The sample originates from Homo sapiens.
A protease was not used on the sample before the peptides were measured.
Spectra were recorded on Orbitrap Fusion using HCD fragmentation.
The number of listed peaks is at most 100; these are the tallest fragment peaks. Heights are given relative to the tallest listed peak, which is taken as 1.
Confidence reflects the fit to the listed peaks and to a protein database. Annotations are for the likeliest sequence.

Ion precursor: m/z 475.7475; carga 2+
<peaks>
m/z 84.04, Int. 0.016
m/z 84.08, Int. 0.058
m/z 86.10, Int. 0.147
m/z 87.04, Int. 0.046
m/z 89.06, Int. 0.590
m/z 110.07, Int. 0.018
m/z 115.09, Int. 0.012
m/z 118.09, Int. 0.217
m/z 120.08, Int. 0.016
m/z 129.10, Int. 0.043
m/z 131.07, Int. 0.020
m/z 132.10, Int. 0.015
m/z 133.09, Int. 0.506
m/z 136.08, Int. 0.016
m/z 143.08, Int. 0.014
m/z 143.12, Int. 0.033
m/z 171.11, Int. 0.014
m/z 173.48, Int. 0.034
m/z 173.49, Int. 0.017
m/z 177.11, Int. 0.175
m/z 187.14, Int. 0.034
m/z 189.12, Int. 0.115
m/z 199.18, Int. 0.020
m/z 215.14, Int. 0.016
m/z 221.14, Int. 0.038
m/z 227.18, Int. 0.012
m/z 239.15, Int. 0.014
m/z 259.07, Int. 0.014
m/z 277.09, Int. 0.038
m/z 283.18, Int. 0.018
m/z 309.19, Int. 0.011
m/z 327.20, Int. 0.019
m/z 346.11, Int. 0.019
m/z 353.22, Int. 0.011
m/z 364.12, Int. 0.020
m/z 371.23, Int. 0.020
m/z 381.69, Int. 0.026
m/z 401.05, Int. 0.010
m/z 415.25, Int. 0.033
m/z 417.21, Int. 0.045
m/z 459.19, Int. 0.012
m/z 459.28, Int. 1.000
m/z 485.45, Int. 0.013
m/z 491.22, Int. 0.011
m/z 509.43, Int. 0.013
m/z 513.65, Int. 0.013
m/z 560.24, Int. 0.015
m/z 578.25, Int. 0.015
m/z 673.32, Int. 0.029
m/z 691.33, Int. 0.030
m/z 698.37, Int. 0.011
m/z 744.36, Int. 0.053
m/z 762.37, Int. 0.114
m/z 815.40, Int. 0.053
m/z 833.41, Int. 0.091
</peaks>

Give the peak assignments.
y1 = 118.09; y2 = 189.12; b2 = 215.14; b4 = 491.22; b5 = 578.25; b6 = 691.33; b7 = 762.37; b8 = 833.41; y2-H2O = 171.11; b5-H2O = 560.24; b6-H2O = 673.32; b7-CH4SO = 698.37; b7-H2O = 744.36; b8-H2O = 815.40; a2 = 187.14; int. M(+15.99)ES-H2O = 346.11; int. M(+15.99)ES = 364.12; imm. E-H2O = 84.04; imm. L/I = 86.10

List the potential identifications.
- TLM(+15.99)ESLAAV	confident, 99%

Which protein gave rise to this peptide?
Zinc finger protein 696 (ZNF696, Q9H7X3), residues 15 to 23.